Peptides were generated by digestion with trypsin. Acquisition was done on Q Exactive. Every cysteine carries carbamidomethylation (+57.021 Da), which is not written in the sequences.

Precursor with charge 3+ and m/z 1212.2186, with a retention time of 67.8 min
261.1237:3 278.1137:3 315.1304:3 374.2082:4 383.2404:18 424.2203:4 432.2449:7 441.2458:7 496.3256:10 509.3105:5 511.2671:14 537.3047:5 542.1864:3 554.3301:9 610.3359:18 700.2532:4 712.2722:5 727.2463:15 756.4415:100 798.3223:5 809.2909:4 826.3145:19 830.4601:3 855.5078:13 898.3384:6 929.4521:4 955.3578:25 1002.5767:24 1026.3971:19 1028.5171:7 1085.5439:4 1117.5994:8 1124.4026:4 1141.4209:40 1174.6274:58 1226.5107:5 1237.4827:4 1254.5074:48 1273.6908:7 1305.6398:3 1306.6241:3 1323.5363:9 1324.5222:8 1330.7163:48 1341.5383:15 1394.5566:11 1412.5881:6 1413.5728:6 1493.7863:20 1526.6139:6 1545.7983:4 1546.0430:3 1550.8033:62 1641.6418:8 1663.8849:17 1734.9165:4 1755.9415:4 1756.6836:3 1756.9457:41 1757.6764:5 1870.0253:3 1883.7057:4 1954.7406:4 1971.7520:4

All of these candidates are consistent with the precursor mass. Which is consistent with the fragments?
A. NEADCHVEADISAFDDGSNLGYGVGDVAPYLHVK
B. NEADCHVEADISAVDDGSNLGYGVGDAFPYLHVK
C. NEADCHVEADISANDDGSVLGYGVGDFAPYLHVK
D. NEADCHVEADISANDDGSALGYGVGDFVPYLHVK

Best fit: D

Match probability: 99%
What each peak is:
PY internal	261.1237
GYG internal	278.1137
b3	315.1304
PYL internal	374.2082
y3	383.2404
y4	496.3256
PYLH internal	511.2671
PYLHV internal	610.3359
b6	727.2463
y6	756.4415
a7	798.3223
b7-NH3	809.2909
b7	826.3145
y7	855.5078
b17-H2O++	898.3384
b8	955.3578
y8	1002.5767
b9	1026.3971
y9	1117.5994
b10-NH3	1124.4026
b10	1141.4209
y10	1174.6274
a11	1226.5107
b11-NH3	1237.4827
b11	1254.5074
y11	1273.6908
b12-H2O	1323.5363
b12-NH3	1324.5222
y12	1330.7163
b12	1341.5383
b13-H2O	1394.5566
b13	1412.5881
y13	1493.7863
b14	1526.6139
y14	1550.8033
b15	1641.6418
y15	1663.8849
y16	1734.9165
b16	1756.6836
b16 isotope	1757.6764
b18-NH3	1883.7057
b19-NH3	1954.7406
b19	1971.7520